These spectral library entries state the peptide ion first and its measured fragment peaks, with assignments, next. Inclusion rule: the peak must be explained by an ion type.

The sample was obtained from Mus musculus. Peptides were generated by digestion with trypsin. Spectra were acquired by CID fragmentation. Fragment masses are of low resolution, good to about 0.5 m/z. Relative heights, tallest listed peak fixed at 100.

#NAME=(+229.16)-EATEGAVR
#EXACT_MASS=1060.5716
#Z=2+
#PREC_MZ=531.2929
M/Z | I(rel) | Ion
175.2 | 23 | y1
331.2 | 13 | a1
345.3 | 12 | y3
359.4 | 35 | b1
402.3 | 96 | y4 or a2
430.3 | 17 | b2
522.4 | 95 | parent-H2O++
660.4 | 87 | b4
703.3 | 37 | y7
704.2 | 7 | y7 M+1
717.3 | 38 | b5
788.4 | 100 | b6
887.4 | 55 | b7
$$$$
Conf.: 0.99

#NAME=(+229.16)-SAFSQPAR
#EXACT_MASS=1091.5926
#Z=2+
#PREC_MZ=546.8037
M/Z | I(rel) | Ion
175.1 | 16 | y1
289.2 | 5 | a1
317.2 | 14 | b1
326.2 | 37 | y3-NH3
343.2 | 16 | y3
360.2 | 4 | a2
388.2 | 15 | b2
389.0 | 1 | b2 M+1
454.1 | 3 | y4-NH3
471.3 | 4 | y4
535.3 | 22 | b3
536.2 | 3 | b3 M+1
537.9 | 76 | parent-H2O++
558.1 | 11 | y5
559.2 | 1 | y5 M+1
604.2 | 4 | b4-H2O
622.2 | 17 | b4
623.2 | 3 | b4 M+1
705.2 | 19 | y6
706.2 | 3 | y6 M+1
732.3 | 19 | b5-H2O
750.3 | 100 | b5
776.3 | 25 | y7
777.3 | 3 | y7 M+1
847.3 | 4 | b6
890.4 | 7 | a7
918.3 | 44 | b7
919.4 | 7 | b7 M+1
$$$$
Conf.: 0.99